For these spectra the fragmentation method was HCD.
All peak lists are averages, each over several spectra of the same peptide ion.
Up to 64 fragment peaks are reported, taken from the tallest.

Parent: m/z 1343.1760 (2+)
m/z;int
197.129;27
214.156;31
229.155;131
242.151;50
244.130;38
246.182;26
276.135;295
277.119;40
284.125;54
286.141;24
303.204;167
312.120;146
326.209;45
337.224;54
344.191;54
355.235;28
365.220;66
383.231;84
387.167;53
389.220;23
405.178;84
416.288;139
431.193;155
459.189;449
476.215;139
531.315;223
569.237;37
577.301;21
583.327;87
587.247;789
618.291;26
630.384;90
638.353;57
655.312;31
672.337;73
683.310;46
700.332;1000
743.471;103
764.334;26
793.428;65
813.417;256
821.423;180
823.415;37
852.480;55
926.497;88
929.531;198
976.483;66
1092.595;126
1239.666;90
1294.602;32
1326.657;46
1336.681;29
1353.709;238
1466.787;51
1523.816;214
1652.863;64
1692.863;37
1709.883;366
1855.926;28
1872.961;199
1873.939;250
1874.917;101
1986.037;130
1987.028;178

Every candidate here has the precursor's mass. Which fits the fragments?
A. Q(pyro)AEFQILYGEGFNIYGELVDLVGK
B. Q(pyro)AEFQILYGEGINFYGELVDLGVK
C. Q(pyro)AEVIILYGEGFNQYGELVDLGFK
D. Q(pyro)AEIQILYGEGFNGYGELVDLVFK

Q(pyro)AEFQILYGEGINFYGELVDLGVK, option B. Matches among the b and y ions: 19 for A, 21 for B, 1 for C and 3 for D.

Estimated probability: 99%
Fragment assignments: 214.156 = internal QI-CO | 229.155 = y2-NH3 | 242.151 = internal QI | 246.182 = y2 | 276.135 = internal FQ | 277.119 = internal EF | 284.125 = a3 | 286.141 = internal DLG | 303.204 = y3 | 312.120 = b3 | 355.235 = internal QIL | 387.167 = internal EFQ-H2O | 389.220 = internal FQI | 405.178 = internal EFQ | 416.288 = y4 | 431.193 = a4 | 459.189 = b4 | 476.215 = internal AEFQ | 531.315 = y5 | 569.237 = b5-H2O | 587.247 = b5 | 630.384 = y6 | 672.337 = a6 | 683.310 = b6-NH3 | 700.332 = b6 | 743.471 = y7 | 813.417 = b7 | 929.531 = y9 | 976.483 = b8 | 1092.595 = y10 | 1239.666 = y11 | 1336.681 = y12-NH3 | 1353.709 = y12 | 1466.787 = y13 | 1523.816 = y14 | 1652.863 = y15 | 1692.863 = y16-NH3 | 1709.883 = y16 | 1855.926 = y17-NH3 | 1986.037 = y18 | 1987.028 = y18 isotope